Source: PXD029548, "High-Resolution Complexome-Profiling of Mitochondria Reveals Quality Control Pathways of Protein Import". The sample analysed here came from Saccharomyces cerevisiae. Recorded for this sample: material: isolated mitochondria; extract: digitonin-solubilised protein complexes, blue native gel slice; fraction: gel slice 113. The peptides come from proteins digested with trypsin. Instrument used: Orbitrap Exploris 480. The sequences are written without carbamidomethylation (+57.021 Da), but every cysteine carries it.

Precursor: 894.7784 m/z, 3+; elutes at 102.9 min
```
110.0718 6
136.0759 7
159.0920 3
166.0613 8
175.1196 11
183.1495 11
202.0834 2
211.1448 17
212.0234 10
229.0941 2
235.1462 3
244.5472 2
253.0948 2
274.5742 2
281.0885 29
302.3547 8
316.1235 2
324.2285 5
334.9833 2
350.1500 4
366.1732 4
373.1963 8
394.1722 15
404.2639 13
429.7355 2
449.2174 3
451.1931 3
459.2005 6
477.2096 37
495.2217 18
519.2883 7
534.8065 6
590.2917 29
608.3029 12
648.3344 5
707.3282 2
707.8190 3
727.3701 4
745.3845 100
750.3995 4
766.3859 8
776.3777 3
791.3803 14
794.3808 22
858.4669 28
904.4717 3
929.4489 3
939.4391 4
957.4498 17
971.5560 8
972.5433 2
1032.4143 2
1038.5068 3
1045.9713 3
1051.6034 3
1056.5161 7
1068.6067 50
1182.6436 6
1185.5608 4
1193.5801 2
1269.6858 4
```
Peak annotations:
745.3845 y6
1068.6067 y9
477.2096 b4-H2O
281.0885 b2
590.2917 b5-H2O
858.4669 y7
794.3808 b6
495.2217 b4
211.1448 int. PL
957.4498 b7
394.1722 b3
404.2639 y3
608.3029 b5
183.1495 int. PL-CO
175.1196 y1
766.3859 a6
373.1963 y6(2+)
166.0613 b1
971.5560 y8
1056.5161 b8
136.0759 Y immonium
519.2883 y4
534.8065 y9(2+)
1182.6436 y10
110.0718 H immonium
648.3344 y5
324.2285 int. PLL
939.4391 b7-H2O
1269.6858 y11
727.3701 y6-H2O
1185.5608 b9
366.1732 a3
350.1500 int. WY
449.2174 int. WYV
1038.5068 b8-H2O
159.0920 W immonium
776.3777 b6-H2O
929.4489 a7
229.0941 int. NN
202.0834 int. NS
707.3282 b11(2+)
429.7355 y7(2+)
316.1235 int. NNS
253.0948 a2
Top candidate: [Formyl]-HDLTLWYVENNSNPLLPEDTKR
Conf.: good
Runners-up: none close
Theoretical neutral mass: 2681.3085 Da
Error: +1.8 ppm
Matched intensity: 88%
Source protein: Dolichyl-phosphate-mannose--protein mannosyltransferase 1 (PMT1, P33775)
Residues: 504-525
Protein's organism: Saccharomyces cerevisiae
Observed mass: 2681.313 Da